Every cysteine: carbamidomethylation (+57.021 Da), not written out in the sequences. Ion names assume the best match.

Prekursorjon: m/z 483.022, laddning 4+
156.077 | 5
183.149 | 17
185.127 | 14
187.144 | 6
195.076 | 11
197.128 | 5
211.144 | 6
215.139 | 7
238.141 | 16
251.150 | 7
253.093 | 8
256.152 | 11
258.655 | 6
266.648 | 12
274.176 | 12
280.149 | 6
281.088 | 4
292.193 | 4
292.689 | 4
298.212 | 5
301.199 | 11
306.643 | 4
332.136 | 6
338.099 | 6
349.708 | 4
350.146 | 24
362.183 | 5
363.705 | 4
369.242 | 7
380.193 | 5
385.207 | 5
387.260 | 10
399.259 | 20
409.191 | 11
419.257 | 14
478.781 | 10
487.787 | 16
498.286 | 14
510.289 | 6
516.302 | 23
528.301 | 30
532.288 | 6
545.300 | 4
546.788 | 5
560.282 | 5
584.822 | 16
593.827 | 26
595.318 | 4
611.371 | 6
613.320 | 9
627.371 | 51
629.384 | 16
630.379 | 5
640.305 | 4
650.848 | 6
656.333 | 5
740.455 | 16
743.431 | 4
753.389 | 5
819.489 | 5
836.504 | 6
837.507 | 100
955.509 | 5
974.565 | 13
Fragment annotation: y1 +R[+10.0083] = 185.13, y2 +L = 298.21, y3 +T = 399.26, y4 +E = 528.30, y5 +V = 627.37, y6 +I = 740.46, y7 +P = 837.51, y7^2 = 419.26, y8 +H = 974.57, y8^2 = 487.79, y9^2 +D = 545.30, y10^2 +P = 593.83, y11^2 +N = 650.85, b2 +K[+8.0142]H = 274.18, b3 +L = 387.26, b4 +E = 516.30, b4^2 = 258.66, b5 +I = 629.38, b6 +N = 743.43, b8 +PD = 955.51, b9^2 +H = 546.79, b10^2 +P = 595.32, y4-H2O = 510.29, y10-H2O^2 = 584.82, b5-H2O = 611.37, b6-NH3^2 = 363.71, PI-CO internal = 183.15, TL-CO internal = 187.14, TL-H2O internal = 197.13, PI internal = 211.14, TL internal = 215.14, HL internal = 251.15, DH internal = 253.09, PDH internal = 350.15, HLE-H2O internal = 362.18, HLE internal = 380.19, PDHPI internal = 560.28, b5 13C = 630.38
Possible identities:
1) K[+8.0142]HLEINPDHPIVETLR[+10.0083]	99%
PTMs: a heavy SILAC label on K1 and a heavy SILAC label on R16; Theoretical neutral mass: 1928.0599 Da; Explained intensity: 74%; Bond coverage: 14 of 15; Organism: Homo sapiens

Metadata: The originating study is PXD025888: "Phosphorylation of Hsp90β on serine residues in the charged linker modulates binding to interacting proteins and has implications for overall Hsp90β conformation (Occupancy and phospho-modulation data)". The sample comes from Homo sapiens. Human Hsp90β phosphorylation at two linker serines was measured in cultured cell lines by targeted mass spectrometry, and compared across stresses, drugs and cellular compartments. Wild type and a non-phosphorylatable double alanine mutant were also compared for interacting proteins. These spectra were measured on Orbitrap Fusion.